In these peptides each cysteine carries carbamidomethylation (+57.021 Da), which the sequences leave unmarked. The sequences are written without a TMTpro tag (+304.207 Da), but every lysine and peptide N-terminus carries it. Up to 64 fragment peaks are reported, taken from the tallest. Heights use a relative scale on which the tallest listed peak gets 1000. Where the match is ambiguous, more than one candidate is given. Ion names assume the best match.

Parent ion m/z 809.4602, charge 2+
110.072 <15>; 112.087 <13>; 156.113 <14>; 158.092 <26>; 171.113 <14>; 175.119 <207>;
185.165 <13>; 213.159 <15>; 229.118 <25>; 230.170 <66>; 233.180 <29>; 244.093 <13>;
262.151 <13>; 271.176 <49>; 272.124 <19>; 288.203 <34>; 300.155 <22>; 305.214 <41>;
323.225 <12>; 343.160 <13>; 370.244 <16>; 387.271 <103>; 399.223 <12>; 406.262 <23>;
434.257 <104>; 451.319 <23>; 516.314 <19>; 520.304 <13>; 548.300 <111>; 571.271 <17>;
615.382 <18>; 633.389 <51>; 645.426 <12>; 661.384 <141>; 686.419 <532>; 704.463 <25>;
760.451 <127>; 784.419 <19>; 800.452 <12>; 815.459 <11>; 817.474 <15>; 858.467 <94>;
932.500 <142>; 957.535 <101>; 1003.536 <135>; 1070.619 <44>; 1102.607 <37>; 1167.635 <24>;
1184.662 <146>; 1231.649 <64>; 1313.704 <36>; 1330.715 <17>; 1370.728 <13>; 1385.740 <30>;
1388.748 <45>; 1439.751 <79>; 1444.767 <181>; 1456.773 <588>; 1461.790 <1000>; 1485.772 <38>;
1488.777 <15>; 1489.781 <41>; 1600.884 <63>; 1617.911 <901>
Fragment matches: 175.12: y1 | 288.20: y2 | 387.27: y3 | 516.31: y4 | 615.38: y5 | 686.42: y6 | 858.47: y8 | 957.54: y9 | 1070.62: y10 | 1184.66: y11 | 434.26: b1 | 548.30: b2 | 661.38: b3 | 760.45: b4 | 817.47: b5 | 932.50: b6 | 1003.54: b7 | 1102.61: b8 | 1231.65: b9 | 1330.72: b10 | 158.09: y1-NH3 | 271.18: y2-NH3 | 370.24: y3-NH3 | 784.42: y7-NH3 | 1167.64: y11-NH3 | 406.26: a1 | 520.30: a2 | 633.39: a3 | 800.45: precursor-H2O^2 | 1617.91: precursor | 171.11: AV internal | 185.17: IV-CO internal | 213.16: IV internal | 229.12: VE internal | 244.09: GDA internal | 272.12: VGD internal | 300.16: AVE internal | 343.16: VGDA internal | 399.22: AVEV internal | 112.09: Imm-R-NH3 | 305.21: intact tag
Call: ENIVGDAVEVLR
Confidence: secure, 99%
PTMs: only the fixed ones
Intensity explained: 60%
Bonds covered: 11 of 11
Precursor neutral mass: 1616.906 Da

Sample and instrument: The analysed material came from Python bivittatus. Sample details: material: heart ventricle tissue; mixed: pooled feeding timepoints (TMT multiplex). Digestion: trypsin. Instrument used: Q Exactive HF-X. The peak lists were processed by MaxQuant, which moves fragments of known charge to their 1+ m/z.